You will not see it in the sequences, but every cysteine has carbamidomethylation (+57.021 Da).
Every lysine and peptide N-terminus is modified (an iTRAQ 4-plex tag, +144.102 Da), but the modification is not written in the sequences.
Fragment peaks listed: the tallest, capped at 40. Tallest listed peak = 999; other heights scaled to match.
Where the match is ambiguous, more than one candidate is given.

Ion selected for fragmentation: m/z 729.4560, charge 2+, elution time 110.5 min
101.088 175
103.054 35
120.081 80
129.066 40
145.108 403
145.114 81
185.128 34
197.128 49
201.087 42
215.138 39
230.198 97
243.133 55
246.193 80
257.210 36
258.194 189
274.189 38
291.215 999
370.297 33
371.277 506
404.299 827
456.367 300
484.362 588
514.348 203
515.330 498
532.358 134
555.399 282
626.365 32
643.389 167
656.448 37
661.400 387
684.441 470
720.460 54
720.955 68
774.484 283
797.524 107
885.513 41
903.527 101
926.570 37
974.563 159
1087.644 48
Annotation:
whole tag 145.108
int. LA 185.128
int. AE 201.087
int. EL-CO 215.138
a1 230.198
int. EL 243.133
b1 258.194
y1-NH3 274.189
y1 291.215
b2 371.277
y2 404.299
a3 456.367
b3 484.362
y3-H2O 514.348
y3-NH3 515.330
y3 532.358
b4 555.399
y4-H2O 643.389
a5 656.448
y4 661.400
b5 684.441
precursor-H2O++ 720.460
precursor-NH3++ 720.955
y5 774.484
b6 797.524
y6-H2O 885.513
y6 903.527
b7 926.570
y7 974.563
y8 1087.644
Shortlist:
  ILLAELEQLK (99%)
Modifications: only the fixed ones | Formula: C62[13C]6H120N14[15N]2O18 | Monoisotopic mass: 1456.9109 Da | Precursor error: -9.2 ppm | Matched intensity: 92% | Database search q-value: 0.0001 | Protein match: Vimentin (VIM, P08670) | Protein positions: 130-139 | Organism: Homo sapiens | Measured neutral mass: 1456.897 Da

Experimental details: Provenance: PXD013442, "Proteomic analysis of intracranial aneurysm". Sample species: Homo sapiens. Sample details: material: brain vessel tissue; groups in itraq mix: control and three intracranial aneurysm subgroups (pooled). Proteolytic enzyme: trypsin. The peptide ions were fragmented by HCD; the mass spectrometer was LTQ Orbitrap.